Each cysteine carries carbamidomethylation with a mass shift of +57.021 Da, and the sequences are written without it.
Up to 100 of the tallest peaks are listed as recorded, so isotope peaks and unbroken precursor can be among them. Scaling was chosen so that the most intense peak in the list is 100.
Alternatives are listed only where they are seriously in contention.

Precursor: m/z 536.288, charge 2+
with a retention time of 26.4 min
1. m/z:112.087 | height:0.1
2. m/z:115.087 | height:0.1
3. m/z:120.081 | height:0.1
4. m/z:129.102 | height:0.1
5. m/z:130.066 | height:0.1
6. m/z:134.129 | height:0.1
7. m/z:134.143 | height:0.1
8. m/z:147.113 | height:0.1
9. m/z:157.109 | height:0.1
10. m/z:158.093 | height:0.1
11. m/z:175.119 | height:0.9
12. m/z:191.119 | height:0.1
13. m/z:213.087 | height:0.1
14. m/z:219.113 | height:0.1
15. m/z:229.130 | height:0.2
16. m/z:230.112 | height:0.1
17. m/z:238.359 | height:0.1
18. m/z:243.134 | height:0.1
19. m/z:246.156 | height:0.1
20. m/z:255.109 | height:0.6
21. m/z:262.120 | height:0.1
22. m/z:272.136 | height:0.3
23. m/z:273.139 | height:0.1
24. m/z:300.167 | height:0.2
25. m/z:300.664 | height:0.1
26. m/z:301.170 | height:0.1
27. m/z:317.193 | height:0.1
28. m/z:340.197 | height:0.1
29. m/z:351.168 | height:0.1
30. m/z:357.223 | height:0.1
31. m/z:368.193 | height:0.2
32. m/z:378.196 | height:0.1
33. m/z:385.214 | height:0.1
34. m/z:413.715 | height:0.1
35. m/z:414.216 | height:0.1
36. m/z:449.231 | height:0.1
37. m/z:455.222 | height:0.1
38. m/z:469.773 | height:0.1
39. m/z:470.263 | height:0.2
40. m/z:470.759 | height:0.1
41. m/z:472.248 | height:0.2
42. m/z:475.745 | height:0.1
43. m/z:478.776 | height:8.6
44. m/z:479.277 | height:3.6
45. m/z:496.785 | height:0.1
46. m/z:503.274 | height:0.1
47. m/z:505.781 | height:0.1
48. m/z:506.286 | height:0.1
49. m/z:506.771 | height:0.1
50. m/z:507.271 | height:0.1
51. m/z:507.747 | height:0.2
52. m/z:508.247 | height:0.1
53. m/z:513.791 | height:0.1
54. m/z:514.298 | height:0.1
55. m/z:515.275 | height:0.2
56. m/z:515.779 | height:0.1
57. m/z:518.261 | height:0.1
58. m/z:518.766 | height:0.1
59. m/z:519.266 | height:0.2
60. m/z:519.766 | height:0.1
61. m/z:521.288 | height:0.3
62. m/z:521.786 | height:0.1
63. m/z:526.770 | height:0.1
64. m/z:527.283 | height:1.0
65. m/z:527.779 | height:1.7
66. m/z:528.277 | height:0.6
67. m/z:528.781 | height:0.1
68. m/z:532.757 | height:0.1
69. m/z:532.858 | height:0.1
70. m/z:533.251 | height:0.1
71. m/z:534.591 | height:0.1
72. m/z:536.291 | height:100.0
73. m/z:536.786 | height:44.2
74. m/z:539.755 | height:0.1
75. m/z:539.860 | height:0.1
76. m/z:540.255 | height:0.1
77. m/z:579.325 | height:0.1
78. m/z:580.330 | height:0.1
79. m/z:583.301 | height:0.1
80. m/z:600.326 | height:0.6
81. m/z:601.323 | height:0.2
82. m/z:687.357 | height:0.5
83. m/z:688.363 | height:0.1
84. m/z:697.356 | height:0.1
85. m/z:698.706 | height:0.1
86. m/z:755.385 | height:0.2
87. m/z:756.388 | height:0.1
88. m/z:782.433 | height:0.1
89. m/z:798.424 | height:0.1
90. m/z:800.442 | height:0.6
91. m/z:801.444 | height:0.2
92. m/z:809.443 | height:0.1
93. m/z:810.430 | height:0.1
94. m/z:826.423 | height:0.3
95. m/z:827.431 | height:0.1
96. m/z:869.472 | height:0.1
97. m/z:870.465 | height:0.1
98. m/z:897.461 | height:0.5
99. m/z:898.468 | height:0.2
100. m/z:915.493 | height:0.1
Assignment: DRLSPWAAR
P(correct): 99%
Modifications: none
Formula: C47H74N16O13
Observed mass: 1070.561 Da
Stretches of unproven order: none
Peak assignments: 536.291 is precursor(2+), 478.776 is y_8(2+), 479.277 is y_8(2+) 13C, 527.779 is precursor-17(2+), 527.283 is precursor-18(2+), 175.119 is y_1, 800.442 is y_7, 600.326 is y_5, 528.277 is precursor-17(2+) 13C, 255.109 is b_2-17, 897.461 is b_8, 687.357 is y_6, 272.136 is b_2, 826.423 is b_7, 755.385 is b_6, 229.130 is y_2-17, 470.263 is y_8-17(2+), 368.193 is b_3-17, 898.468 is b_8 13C, 801.444 is y_7 13C, 472.248 is b_4, 300.167 is y_3-17, 158.093 is y_1-17, 413.715 is b_7(2+), 688.363 is y_6 13C, 455.222 is b_4-17, 827.431 is b_7 13C, 300.664 is y_5(2+), 449.231 is b_8(2+), 378.196 is b_6(2+), 246.156 is y_2, 782.433 is y_7-18, 756.388 is b_6 13C, 469.773 is y_8-18(2+), 798.424 is a_7, 112.087 is R-17 immonium, 583.301 is y_5-17, 317.193 is y_3, 357.223 is a_3, 528.781 is precursor-17(2+) 13C2, 414.216 is b_7(2+) 13C, 503.274 is y_4, 157.109 is y_1-18, 301.170 is y_3-17 13C, 273.139 is b_2 13C

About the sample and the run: Experimental condition: run type: standard. Precursor fragmentation: HCD. Source: synthetic peptides.